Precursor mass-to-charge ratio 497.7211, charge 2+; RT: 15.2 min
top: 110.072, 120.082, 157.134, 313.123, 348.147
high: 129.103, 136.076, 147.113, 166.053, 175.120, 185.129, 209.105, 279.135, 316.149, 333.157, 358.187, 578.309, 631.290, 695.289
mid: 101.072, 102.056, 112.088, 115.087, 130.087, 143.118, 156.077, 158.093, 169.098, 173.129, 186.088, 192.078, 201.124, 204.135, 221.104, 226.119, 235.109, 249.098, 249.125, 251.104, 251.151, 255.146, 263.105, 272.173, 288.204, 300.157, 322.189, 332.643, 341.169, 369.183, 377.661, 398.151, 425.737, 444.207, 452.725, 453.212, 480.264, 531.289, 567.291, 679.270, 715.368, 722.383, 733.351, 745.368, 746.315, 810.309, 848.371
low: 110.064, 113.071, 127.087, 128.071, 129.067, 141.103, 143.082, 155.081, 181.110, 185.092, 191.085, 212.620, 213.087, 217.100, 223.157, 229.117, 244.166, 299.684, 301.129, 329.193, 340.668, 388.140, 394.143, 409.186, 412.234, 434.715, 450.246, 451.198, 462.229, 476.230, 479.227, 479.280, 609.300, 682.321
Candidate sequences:
* ALDPM(+15.99)M(+15.99)ER (0.99)
Modifications: oxidation on M5 and oxidation on M6 | Protein match: Serine/threonine-protein kinase 3 (STK3, Q13188) | Taxon: Homo sapiens | Observed mass: 993.428 Da
Fragment ions: {"102.056": "imm E", "112.088": "imm R-NH3", "157.134": "a2", "158.093": "y1-NH3", "175.120": "y1", "185.129": "b2", "300.157": "b3", "316.149": "y5-CH4SO++", "348.147": "y5++", "451.198": "y3", "631.290": "y5-CH4SO", "695.289": "y5", "746.315": "y6-CH4SO", "810.309": "y6"}

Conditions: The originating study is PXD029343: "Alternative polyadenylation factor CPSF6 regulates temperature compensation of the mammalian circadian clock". Species: Homo sapiens. Conditions of this sample: strain: U-2 OS; material: cells. Protein cleavage by trypsin. Fragmentation: HCD; instrument: Q Exactive HF.